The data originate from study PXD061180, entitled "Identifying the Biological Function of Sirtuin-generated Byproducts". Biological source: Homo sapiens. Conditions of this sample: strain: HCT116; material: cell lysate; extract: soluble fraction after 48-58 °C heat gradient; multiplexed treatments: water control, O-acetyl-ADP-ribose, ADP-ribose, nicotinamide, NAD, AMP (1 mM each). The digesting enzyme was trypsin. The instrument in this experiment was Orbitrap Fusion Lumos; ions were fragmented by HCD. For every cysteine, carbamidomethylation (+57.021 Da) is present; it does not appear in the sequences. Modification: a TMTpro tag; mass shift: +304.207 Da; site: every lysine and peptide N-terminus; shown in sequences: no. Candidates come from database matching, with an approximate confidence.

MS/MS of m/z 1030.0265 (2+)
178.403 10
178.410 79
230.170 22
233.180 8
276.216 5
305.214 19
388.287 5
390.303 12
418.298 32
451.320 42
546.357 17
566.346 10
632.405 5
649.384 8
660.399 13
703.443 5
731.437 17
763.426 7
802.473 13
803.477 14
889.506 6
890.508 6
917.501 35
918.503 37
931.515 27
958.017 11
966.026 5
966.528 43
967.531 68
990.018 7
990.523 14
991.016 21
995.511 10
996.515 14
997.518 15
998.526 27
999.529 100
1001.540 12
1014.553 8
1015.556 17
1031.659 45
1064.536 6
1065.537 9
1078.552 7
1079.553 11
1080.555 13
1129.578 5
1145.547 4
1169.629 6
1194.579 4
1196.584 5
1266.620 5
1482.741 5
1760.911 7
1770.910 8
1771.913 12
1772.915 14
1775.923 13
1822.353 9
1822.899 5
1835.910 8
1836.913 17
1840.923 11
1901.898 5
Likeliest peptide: LQNAADM[Oxidation]PANM[Oxidation]DK, probability 0.99
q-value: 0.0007; Measured neutral mass: 2058.038 Da
Interpreted peaks: 305.214 tag ion | 390.303 a1 | 418.298 b1 | 451.320 y1 | 546.357 b2 | 566.346 y2 | 632.405 a3 | 649.384 y3-CH4SO | 660.399 b3 | 703.443 a4 | 731.437 b4 | 763.426 y4-CH4SO | 802.473 b5 | 889.506 a6 | 890.508 a6 isotope | 917.501 b6 | 918.503 b6 isotope | 931.515 y6-CH4SO | 995.511 y6 | 1064.536 b7 | 1078.552 y7-CH4SO